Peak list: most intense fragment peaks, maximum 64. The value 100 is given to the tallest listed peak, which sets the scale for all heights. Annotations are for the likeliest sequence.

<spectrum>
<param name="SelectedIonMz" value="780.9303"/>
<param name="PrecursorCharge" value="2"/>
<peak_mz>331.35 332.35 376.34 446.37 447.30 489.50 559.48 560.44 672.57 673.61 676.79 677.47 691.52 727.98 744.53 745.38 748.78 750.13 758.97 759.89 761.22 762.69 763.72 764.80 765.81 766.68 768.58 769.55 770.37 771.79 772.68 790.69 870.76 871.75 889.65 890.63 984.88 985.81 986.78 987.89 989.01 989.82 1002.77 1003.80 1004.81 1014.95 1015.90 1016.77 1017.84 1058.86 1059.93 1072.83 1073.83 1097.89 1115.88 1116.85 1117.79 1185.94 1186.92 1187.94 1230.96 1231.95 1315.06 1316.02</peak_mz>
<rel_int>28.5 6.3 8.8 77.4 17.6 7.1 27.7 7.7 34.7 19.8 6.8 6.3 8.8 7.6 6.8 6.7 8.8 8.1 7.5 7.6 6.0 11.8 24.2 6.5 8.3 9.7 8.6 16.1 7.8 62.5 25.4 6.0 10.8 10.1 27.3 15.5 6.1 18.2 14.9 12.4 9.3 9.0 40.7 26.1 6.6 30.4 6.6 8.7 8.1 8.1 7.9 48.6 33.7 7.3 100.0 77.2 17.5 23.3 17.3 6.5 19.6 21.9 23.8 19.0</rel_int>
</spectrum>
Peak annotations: [(331.35, "y3"), (446.37, "y4"), (559.48, "y5"), (672.57, "y6"), (771.79, "y7"), (870.76, "y8"), (985.81, "y9"), (1072.83, "y10"), (1185.94, "y11"), (1315.06, "y12"), (376.34, "b3"), (489.50, "b4"), (691.52, "b6"), (790.69, "b7"), (889.65, "b8"), (1002.77, "b9"), (1115.88, "b10"), (1230.96, "b11"), (984.88, "b9-H2O"), (1097.89, "b10-H2O"), (447.30, "y4 M+1"), (560.44, "y5 M+1"), (772.68, "y7 M+1"), (890.63, "b8 M+1"), (1003.80, "b9 M+1"), (1073.83, "y10 M+1"), (1116.85, "b10 M+1"), (1186.92, "y11 M+1"), (1316.02, "y12 M+1")]
Ranked matches:
  VFEISDVVLLDPSK (99%)
Chemical formula: C72H117N15O23
Calculated monoisotopic mass: 1559.8447 Da
Mass error: +0.9 ppm
Matched intensity: 69%
Bonds covered: 10 of 13
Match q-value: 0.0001
Measured neutral mass: 1559.846 Da
Residues whose order the peaks leave open: V1-F2, P12-K14

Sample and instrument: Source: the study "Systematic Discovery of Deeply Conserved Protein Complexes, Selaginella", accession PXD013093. Source species: Selaginella moellendorffii. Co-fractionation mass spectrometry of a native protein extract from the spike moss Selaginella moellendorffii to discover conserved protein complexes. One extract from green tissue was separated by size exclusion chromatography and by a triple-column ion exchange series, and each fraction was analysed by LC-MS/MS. Experimental condition: run type: fraction series; material: green tissue; extract: native protein extract, size exclusion chromatography; fraction: SEC fraction 20. Peptides were produced with trypsin as the protease. The peptides were measured on Orbitrap Fusion Lumos. Fragment tolerance: 0.5 m/z.